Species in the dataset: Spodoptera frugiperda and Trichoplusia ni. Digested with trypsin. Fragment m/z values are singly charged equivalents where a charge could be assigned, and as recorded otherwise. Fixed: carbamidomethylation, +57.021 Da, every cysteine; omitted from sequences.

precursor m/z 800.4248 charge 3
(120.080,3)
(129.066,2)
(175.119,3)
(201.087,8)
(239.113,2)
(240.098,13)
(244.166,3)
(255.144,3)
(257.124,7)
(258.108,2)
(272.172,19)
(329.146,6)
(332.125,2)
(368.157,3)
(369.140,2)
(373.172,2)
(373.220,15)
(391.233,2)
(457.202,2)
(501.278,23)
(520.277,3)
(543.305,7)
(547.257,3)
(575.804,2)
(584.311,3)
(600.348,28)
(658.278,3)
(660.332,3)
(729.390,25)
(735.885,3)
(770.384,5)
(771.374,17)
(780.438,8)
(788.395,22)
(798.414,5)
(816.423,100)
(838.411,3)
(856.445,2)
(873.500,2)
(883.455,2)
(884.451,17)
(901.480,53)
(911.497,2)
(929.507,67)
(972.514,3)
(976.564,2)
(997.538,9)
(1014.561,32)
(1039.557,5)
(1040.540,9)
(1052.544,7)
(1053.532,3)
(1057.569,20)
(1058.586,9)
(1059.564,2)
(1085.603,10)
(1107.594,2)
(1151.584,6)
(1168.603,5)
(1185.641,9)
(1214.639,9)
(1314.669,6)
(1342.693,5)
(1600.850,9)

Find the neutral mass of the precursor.
It comes to 2398.253 Da, via (m/z − 1.00728) × 3.

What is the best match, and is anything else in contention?
LPTSNFGALLAEQQLSEVQTPR
Match confidence: confident, 99%

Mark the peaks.
175.12 -> y1, 272.17 -> y2, 373.22 -> y3, 501.28 -> y4, 600.35 -> y5, 729.39 -> y6, 816.42 -> y7, 929.51 -> y8, 1057.57 -> y9, 1314.67 -> y11, 660.33 -> b6, 788.40 -> b8, 901.48 -> b9, 1014.56 -> b10, 1085.60 -> b11, 1214.64 -> b12, 1342.69 -> b13, 255.14 -> y2-NH3, 798.41 -> y7-H2O, 911.50 -> y8-H2O, 1039.56 -> y9-H2O, 1040.54 -> y9-NH3, 520.28 -> y9-H2O^2, 1168.60 -> y10-NH3, 584.31 -> y10-H2O^2, 770.38 -> b8-H2O, 771.37 -> b8-NH3, 884.45 -> b9-NH3, 997.54 -> b10-NH3, 129.07 -> internal GA, 201.09 -> internal AE, 240.10 -> internal EQ-H2O, 257.12 -> internal QQ, 258.11 -> internal EQ, 329.15 -> internal AEQ, 457.20 -> internal AEQQ, 120.08 -> imm. F

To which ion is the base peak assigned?
m/z 816.423 = y7; the last 7 residues (SEVQTPR), charge 1+.

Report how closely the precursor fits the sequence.
Theory gives m/z 800.4237; the error is then +1.4 ppm.